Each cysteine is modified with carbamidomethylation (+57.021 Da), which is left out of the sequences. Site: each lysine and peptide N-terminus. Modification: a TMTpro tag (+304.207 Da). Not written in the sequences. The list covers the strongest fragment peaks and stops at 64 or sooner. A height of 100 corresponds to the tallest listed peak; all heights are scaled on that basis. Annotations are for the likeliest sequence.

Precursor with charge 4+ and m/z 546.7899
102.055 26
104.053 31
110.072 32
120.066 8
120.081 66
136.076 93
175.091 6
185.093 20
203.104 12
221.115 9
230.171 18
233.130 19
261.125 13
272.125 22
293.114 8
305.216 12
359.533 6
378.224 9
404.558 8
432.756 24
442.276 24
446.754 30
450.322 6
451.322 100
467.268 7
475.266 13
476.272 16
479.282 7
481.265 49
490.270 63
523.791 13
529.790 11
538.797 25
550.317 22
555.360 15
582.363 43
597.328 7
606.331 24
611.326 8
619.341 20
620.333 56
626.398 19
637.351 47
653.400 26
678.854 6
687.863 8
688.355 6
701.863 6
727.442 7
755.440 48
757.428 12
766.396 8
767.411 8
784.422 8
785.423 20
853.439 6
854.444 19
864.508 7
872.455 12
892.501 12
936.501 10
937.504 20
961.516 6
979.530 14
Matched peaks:
451.322,y1
582.363,y2
653.400,y3
442.276,b1
555.360,b2
626.398,b3
755.440,b4
378.224,b4(2+)
892.501,b5
446.754,b5(2+)
979.530,b6
490.270,b6(2+)
538.797,b7(2+)
359.533,b7(3+)
620.333,b8(2+)
701.863,b9(2+)
961.516,b6-H2O
481.265,b6-H2O(2+)
529.790,b7-H2O(2+)
611.326,b8-H2O(2+)
727.442,a4
864.508,a5
185.093,int SP
233.130,int PY-CO
261.125,int PY
293.114,int YE
102.055,immonium E
104.053,immonium M
110.072,immonium H
136.076,immonium Y
305.216,tag ion
Peptide: HLAEHSPYYEAMK
Estimated confidence: probable
Mods: only the fixed ones | Elemental formula: C87[13C]14H152N20[15N]4O27S | Calculated monoisotopic mass: 2183.1331 Da | Precursor error: -1.2 ppm | Intensity explained: 63% | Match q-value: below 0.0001 | Protein: Heat shock protein 75 kDa, mitochondrial (Trap1, Q9CQN1) | Location: 508-520 | Stretches of unproven order: none

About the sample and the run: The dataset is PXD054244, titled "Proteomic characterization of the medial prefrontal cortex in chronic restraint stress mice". Organism: Mus musculus. Conditions of this sample: material: medial prefrontal cortex. Digestion protease: trypsin. Instrument: Orbitrap Fusion Lumos.